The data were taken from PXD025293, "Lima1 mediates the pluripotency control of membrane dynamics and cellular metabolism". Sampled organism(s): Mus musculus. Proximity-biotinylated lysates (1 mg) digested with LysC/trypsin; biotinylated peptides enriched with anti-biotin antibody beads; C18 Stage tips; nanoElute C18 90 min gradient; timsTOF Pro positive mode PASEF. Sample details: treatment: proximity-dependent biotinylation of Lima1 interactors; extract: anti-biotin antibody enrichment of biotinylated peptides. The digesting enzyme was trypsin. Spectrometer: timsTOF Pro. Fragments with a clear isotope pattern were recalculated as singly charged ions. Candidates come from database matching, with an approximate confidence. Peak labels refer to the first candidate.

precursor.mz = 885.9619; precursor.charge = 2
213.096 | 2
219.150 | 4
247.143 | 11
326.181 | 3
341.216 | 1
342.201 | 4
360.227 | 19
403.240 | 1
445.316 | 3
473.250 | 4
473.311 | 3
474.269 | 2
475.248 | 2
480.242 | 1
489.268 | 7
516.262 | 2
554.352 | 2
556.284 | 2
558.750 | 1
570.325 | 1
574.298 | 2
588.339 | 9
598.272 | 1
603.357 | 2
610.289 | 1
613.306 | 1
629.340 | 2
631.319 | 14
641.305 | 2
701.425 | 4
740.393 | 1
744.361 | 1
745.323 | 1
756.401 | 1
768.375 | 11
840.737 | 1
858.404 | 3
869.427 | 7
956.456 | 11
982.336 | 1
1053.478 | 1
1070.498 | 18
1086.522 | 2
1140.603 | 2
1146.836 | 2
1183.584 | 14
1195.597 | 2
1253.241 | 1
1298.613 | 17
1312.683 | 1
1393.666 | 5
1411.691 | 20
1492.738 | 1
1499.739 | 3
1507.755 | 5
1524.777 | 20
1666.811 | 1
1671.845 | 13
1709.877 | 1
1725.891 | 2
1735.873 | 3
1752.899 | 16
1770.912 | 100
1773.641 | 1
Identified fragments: 213.096 [y_2], 326.181 [y_3], 473.250 [y_4], 574.298 [y_5], 631.319 [y_6], 768.375 [y_7], 869.427 [y_8], 956.456 [y_9], 1070.498 [y_10], 1183.584 [y_11], 1298.613 [y_12], 1411.691 [y_13], 1524.777 [y_14], 1671.845 [y_15], 247.143 [b_2], 360.227 [b_3], 473.311 [b_4], 588.339 [b_5], 701.425 [b_6], 1140.603 [b_10], 556.284 [y_5-H2O], 613.306 [y_6-H2O], 1053.478 [y_10-NH3], 1507.755 [y_14-NH3], 570.325 [b_5-H2O], 219.150 [a_2], 445.316 [a_4], 1770.912 [prec], 342.201 [internal LID], 489.268 [internal FLID]
Top hit: VFLIDLNSTHGTFLGH
Estimated confidence: secure, 99%
Competing matches: nothing close
Modified residues: none | Molecular formula: C82H123N21O23 | Monoisotopic mass: 1769.9101 Da | Error: -0.5 ppm | Intensity explained: 82% | Cleavages seen: 14 of 15 | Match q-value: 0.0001 | Source protein: Nuclear inhibitor of protein phosphatase 1 (Ppp1r8, Q8R3G1) | Location: 83-98 | Measured neutral mass: 1769.909 Da | Stretches of unproven order: G15-H16